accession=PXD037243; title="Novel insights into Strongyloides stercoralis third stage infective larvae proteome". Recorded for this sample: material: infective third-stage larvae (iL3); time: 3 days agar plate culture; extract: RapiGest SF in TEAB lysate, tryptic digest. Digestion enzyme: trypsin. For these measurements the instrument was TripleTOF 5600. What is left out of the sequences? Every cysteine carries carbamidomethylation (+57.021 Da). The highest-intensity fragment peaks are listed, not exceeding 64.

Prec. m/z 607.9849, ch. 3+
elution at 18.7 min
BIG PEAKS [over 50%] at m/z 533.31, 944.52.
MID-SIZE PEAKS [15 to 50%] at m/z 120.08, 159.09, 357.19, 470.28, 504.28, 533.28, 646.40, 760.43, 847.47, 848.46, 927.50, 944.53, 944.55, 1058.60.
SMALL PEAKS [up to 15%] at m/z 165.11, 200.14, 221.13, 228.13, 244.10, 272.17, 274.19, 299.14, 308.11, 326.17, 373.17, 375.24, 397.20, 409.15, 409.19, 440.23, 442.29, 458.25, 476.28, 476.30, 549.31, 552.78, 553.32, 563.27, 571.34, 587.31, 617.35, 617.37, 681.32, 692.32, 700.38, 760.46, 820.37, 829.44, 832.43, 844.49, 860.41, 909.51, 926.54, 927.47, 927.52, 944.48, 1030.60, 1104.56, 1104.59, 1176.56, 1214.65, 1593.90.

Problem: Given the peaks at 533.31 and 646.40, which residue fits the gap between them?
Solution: Gap: 113.09 | Match: leucine or isoleucine (L/I) | Residue mass: 113.08

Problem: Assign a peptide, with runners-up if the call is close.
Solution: LGWLTFCPSNLGTTVR, 0.99

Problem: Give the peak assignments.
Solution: 533.31 (y5), 944.52 (y9), 760.43 (y7), 357.19 (b3), 159.09 (imm W), 847.47 (y8), 646.40 (y6), 120.08 (imm F), 927.50 (y9-NH3), 470.28 (b4), 476.28 (y4), 700.38 (b6-H2O), 1176.56 (b10), 553.32 (b5-H2O), 552.78 (y10(2+)), 299.14 (internal PSN), 308.11 (internal FC), 1104.56 (y10), 860.41 (b7-H2O), 274.19 (y2), 375.24 (y3)